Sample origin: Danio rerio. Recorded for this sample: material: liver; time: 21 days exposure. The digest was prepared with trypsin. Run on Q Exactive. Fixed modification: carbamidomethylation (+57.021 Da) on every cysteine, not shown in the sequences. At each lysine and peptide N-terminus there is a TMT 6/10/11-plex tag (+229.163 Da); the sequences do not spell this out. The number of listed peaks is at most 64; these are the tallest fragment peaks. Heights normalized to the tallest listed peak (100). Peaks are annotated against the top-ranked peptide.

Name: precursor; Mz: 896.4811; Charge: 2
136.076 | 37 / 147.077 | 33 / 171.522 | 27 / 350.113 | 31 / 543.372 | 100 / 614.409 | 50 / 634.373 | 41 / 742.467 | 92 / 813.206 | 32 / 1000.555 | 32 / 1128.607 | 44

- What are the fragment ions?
  147.077	y1 +Q
543.372	b3 +SIL
614.409	b4 +A
742.467	b5 +Q
1000.555	b7 +EE
1128.607	b8 +Q
136.076	Imm-Y

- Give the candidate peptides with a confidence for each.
    SILAQEEQIYQLQ: high, 99%

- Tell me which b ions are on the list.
  b3, b4, b5, b7 and b8.

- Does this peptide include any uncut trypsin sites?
  No missed sites.

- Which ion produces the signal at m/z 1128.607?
  You are looking at b8 at m/z 1128.607, which corresponds to the first 8 residues (SILAQEEQ), charge 1+.

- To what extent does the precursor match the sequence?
  Taking 896.4881 as the calculated m/z, the error equals -7.8 ppm.